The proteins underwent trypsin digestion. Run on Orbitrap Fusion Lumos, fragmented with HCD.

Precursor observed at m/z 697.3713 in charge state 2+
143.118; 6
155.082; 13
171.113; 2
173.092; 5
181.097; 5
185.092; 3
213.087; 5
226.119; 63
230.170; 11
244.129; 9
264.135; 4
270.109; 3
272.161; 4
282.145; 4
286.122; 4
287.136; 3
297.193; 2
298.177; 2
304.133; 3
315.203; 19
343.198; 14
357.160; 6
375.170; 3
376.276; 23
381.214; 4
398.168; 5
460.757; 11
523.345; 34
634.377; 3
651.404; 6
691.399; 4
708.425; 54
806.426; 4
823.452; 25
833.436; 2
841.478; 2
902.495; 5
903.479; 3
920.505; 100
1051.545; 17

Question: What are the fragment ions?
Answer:
y1 +K[+229.1629] 376.276
y2 +F 523.345
y3 +Q 651.404
y4 +G 708.425
y5 +D 823.452
y6 +P 920.505
y6++ 460.757
y7 +M 1051.545
b2 +AT 173.092
b3 +A 244.129
b4 +V 343.198
y3-NH3 634.377
y4-NH3 691.399
y5-NH3 806.426
y6-H2O 902.495
y6-NH3 903.479
b2-H2O 155.082
b3-H2O 226.119
a4 315.203
internal-AV-CO 143.118
internal-AV 171.113
internal-PD-CO 185.092
internal-PD 213.087
internal-PDG 270.109
internal-TAV 272.161
internal-PDGQ 398.168
whole tag 230.170

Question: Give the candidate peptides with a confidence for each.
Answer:
1. ATAVMPDGQFK[+229.1629] (prob. 99%)

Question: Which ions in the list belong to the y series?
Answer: y1, y2, y3, y4, y5, y6 and y7.

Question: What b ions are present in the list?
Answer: b2, b3 and b4.

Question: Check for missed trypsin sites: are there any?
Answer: No missed sites.

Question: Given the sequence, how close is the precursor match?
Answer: Referenced to the computed m/z of 697.3710, the error is +0.4 ppm.